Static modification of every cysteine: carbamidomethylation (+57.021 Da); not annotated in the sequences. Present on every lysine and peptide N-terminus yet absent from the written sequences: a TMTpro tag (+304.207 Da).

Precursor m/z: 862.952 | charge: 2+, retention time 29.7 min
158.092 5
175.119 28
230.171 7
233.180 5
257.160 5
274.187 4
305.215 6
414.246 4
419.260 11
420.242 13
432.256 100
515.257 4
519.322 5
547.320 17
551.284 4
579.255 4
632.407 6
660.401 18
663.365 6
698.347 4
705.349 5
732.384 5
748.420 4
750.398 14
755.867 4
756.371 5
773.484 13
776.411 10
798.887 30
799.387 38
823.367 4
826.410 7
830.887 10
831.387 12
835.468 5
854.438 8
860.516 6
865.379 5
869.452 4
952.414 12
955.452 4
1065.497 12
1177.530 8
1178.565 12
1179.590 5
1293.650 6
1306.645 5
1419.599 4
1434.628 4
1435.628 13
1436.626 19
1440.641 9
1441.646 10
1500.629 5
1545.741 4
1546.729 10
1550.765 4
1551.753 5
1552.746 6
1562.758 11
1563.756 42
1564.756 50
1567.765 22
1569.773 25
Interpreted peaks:
ion	m/z
y1	175.119
y2	274.187
y4	432.256
y7	705.349
y8	865.379
y9	952.414
y10	1065.497
y12	1306.645
b1	419.260
b2	547.320
b3	660.401
b4	773.484
b5	860.516
b9	1293.650
b12	1550.765
y1-NH3	158.092
y2-NH3	257.160
y4-H2O	414.246
a2	519.322
a3	632.407
parent-NH3++	854.438
whole tag	305.215
Likeliest peptide: NQLLSCSADGTVR
Est. probability: 0.99
Mods: only the fixed ones
Formula: C64[13C]7H122N20[15N]2O25S
Calculated monoisotopic mass: 1723.8848 Da
Explained intensity: 38%
From protein: Striatin-3 (STRN3, Q13033)
Taxon: Homo sapiens
Measured neutral mass: 1723.889 Da
Order not shown by the fragments: S7-D9, G10-T11

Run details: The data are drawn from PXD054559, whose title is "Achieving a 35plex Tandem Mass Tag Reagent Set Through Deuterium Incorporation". Sample: Homo sapiens. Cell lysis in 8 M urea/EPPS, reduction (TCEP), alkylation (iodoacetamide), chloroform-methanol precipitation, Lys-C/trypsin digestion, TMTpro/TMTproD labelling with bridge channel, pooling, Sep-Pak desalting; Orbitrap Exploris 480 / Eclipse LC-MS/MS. Conditions of this sample: material: cells. The proteins underwent trypsin digestion. For these spectra the fragmentation method was HCD.